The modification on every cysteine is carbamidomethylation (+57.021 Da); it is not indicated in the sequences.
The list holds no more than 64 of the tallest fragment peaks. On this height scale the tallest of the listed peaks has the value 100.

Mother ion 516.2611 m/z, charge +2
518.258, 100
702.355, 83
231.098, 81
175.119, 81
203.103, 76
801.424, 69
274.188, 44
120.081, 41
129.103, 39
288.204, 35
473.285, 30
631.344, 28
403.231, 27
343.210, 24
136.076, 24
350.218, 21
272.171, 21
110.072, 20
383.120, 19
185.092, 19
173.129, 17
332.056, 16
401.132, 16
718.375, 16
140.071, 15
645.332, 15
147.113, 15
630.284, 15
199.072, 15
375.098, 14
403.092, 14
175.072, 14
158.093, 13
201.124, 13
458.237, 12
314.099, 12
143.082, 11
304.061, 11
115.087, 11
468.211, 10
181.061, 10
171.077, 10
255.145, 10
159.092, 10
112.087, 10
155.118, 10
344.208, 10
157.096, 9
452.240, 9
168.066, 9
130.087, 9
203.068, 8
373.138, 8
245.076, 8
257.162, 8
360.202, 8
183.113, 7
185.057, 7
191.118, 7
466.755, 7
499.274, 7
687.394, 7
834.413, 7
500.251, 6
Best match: TEVGGDLANR
Certainty: 99%
PTMs: none | Molecular formula: C41H70N14O17 | Monoisotopic mass: 1030.5043 Da | Mass error: +3.2 ppm | Cleavages seen: 6 of 9 | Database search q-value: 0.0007 | Measured neutral mass: 1030.508 Da | Residues whose order the peaks leave open: T1-E2, G5-D6, A8-N9
Fragment matches: y1 at 175.119, y3 at 360.202, y4 at 473.285, y6 at 645.332, y7 at 702.355, y8 at 801.424, b2 at 231.098, y1-NH3 at 158.093, a2 at 203.103, imm R-NH3 at 112.087

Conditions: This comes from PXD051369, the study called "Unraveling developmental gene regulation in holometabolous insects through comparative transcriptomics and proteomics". The sample derives from Bombyx mori. Protease: trypsin. Which instrument and fragmentation? Orbitrap Exploris 480 and HCD.